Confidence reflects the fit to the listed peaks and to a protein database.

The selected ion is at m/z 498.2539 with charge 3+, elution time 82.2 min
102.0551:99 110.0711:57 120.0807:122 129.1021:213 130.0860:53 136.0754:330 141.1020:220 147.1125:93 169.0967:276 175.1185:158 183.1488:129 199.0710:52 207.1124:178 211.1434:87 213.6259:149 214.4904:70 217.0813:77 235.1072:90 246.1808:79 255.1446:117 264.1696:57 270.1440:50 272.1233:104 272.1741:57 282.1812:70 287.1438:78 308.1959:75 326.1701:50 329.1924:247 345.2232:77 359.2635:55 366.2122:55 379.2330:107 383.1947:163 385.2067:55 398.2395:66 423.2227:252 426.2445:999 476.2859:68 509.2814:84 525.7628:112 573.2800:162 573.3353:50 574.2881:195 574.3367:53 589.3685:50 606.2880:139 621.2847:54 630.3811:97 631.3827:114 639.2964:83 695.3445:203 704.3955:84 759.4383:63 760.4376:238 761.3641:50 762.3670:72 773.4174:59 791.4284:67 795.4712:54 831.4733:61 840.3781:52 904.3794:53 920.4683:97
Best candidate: APLPPIDSEM(+15.99)PPGR
Confidence: very strong, 99%
Lower-ranked matches: none
Modifications: oxidation on M10
Formula: C65H105N17O21S
Monoisotopic mass: 1491.7392 Da
Intensity explained: 58%
Precursor neutral mass: 1491.740 Da
Assigned peaks: 102.0551: immonium E; 141.1020: a2; 169.0967: b2; 175.1185: y1; 183.1488: internal PL-CO; 199.0710: internal SE-H2O; 211.1434: internal PL; 213.6259: y4^2; 217.0813: internal SE; 255.1446: y5-CH4SO^2; 264.1696: b3-H2O; 282.1812: b3; 287.1438: y5^2; 308.1959: internal PLP; 326.1701: internal PID; 329.1924: y3; 379.2330: b4; 423.2227: internal PPID; 426.2445: y4; 476.2859: b5; 509.2814: y5-CH4SO; 573.2800: y5; 574.2881: y11-CH4SO^2; 589.3685: b6; 606.2880: y11^2; 639.2964: internal PPIDSE; 704.3955: b7; 773.4174: b8-H2O; 791.4284: b8; 840.3781: y8-CH4SO; 904.3794: y8; 920.4683: b9

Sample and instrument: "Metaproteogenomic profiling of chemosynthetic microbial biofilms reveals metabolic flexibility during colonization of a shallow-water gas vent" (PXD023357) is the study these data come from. Sample conditions: organism: microbial mat metagenome (Epsilon- and Gammaproteobacteria); material: filamentous microbial biofilm; setting: shallow-water marine gas vent, about 3 m depth; extract: total protein, Laemmli buffer and urea, in-gel trypsin digest; method: label-free nanoLC-MS/MS, C18, Q Exactive HF, data-dependent acquisition. enzyme=trypsin.